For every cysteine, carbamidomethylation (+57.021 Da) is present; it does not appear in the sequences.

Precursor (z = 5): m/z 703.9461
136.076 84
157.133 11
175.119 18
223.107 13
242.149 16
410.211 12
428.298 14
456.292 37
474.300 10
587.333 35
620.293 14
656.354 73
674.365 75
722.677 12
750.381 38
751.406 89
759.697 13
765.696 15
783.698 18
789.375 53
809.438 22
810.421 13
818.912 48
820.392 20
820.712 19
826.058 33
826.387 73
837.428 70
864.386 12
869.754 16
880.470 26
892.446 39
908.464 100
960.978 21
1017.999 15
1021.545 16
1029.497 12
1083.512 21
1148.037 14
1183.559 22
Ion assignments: 136.076 immonium Y, 175.119 y1, 242.149 internal LQ, 410.211 b7-H2O²⁺, 428.298 a4, 456.292 b4, 474.300 y4, 587.333 b5, 656.354 b6-H2O, 674.365 b6, 722.677 y17³⁺, 750.381 y12²⁺, 751.406 y6, 765.696 y18³⁺, 789.375 y19³⁺, 818.912 y13²⁺, 820.392 b7-NH3, 837.428 b7, 869.754 y21³⁺, 880.470 a8, 892.446 y14²⁺, 908.464 b8, 960.978 y15²⁺, 1017.999 y16²⁺, 1021.545 b9, 1029.497 y8, 1083.512 y17²⁺, 1148.037 y18²⁺, 1183.559 y19²⁺
Candidate: RVSIMSYALQAEMNHFHSNRIYDYNSVIR selected as M+1 (confidence 0.90)
Chemical formula: C154H236N46O45S2
Monoisotopic mass: 3513.7034 Da
Bond coverage: 18 of 28
Organism: Homo sapiens
Observed mass: 3514.694 Da (M+1 peak)
Order taken from the database: R1-I4, S18-I21, Y22-D23, Y24-N25, S26-I28

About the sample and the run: Taxon: Homo sapiens. The proteins underwent trypsin digestion. The technique used to fragment the peptides was HCD.